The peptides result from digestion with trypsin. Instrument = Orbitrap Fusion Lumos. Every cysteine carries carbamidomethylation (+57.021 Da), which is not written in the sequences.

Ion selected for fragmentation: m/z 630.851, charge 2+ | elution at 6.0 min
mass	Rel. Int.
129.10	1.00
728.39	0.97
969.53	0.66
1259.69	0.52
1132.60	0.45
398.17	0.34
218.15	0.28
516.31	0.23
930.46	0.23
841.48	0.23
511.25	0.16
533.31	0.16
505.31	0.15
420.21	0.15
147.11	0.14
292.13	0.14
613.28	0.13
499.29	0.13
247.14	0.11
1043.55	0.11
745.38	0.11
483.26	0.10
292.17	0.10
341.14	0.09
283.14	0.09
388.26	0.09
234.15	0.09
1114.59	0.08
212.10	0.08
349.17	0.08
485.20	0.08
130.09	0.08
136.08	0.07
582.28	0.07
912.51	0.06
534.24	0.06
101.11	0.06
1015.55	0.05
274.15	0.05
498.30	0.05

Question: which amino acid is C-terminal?
K, that is, lysine.

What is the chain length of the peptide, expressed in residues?
Number of residues: 12.

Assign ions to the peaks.
147.11 y1+, 218.15 y2+, 388.26 y4+, 516.31 y5+, 728.39 y7+, 841.48 y8+, 912.51 y9+, 969.53 y10+, 1132.60 y11+, 292.17 b2+, 533.31 b5+, 745.38 b7+, 930.46 b9+, 1043.55 b10+, 1114.59 b11+, 129.10 y1-H2O+, 130.09 y1-NH3+, 499.29 y5-NH3+, 274.15 b2-H2O+, 101.11 a1+, 505.31 a5+, 1015.55 a10+, 292.13 int YGA, 341.14 int PDQ, 398.17 int PDQG, 511.25 int PDQGI, 136.08 imm Y

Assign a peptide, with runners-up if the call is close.
* KYGALPDQGIAK - almost certain

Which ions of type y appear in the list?
y1, y2, y4, y5, y7, y8, y9, y10 and y11.

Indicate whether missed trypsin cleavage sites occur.
Cleavage did not occur after K1; the total is 1.